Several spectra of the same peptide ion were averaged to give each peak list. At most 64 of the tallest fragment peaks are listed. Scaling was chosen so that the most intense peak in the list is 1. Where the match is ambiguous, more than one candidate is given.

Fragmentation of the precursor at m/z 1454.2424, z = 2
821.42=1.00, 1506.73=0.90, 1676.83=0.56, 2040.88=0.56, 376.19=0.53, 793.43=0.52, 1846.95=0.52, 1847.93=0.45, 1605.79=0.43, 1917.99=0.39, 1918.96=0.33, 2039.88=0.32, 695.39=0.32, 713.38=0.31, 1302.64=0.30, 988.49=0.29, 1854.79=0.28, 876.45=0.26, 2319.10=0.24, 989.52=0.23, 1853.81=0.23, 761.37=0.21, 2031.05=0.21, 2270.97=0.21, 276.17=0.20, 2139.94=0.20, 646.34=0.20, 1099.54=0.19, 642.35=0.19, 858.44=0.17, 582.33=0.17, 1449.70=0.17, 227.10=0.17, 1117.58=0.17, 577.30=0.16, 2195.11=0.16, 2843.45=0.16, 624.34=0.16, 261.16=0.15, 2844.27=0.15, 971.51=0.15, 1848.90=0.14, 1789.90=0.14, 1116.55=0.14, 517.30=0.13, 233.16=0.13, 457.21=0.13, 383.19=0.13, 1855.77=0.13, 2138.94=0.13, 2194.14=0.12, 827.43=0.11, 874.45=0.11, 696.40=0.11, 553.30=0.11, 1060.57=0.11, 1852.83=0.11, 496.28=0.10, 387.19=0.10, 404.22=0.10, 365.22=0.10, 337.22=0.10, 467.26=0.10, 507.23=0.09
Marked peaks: 404.22 [y3 +QEK], 517.30 [y4 +L], 646.34 [y5 +E], 761.37 [y6 +D], 874.45 [y7 +L], 988.49 [y8 +N], 1116.55 [y9 +Q], 1302.64 [y10 +W], 1847.93 [y16], 1918.96 [y17 +A], 2195.11 [y19 +YL], 642.35 [b7], 713.38 [b8 +A], 876.45 [b9 +Y], 989.52 [b10 +L], 1060.57 [b11 +A], 1117.58 [b12 +G], 387.19 [y3-NH3], 383.19 [b4-H2O], 496.28 [b5-H2O], 553.30 [b6-H2O], 624.34 [b7-H2O], 695.39 [b8-H2O], 858.44 [b9-H2O], 971.51 [b10-H2O], 376.19 [int(AVGF[Deamidated])], 696.40 [b8-H2O M+1], 1848.90 [y16 M+1]
Match: EVTALGAAYLAGLAVGF[Deamidated]WQNLDELQEK - very high
Molecular formula: C133H203N31O42 | Explained intensity: 38% | Bonds covered: 14 of 26 | Order taken from the database: E1-A7, L13-F17, Q25-K27

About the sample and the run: Derived from Escherichia coli. Note that fragmentation was by HCD.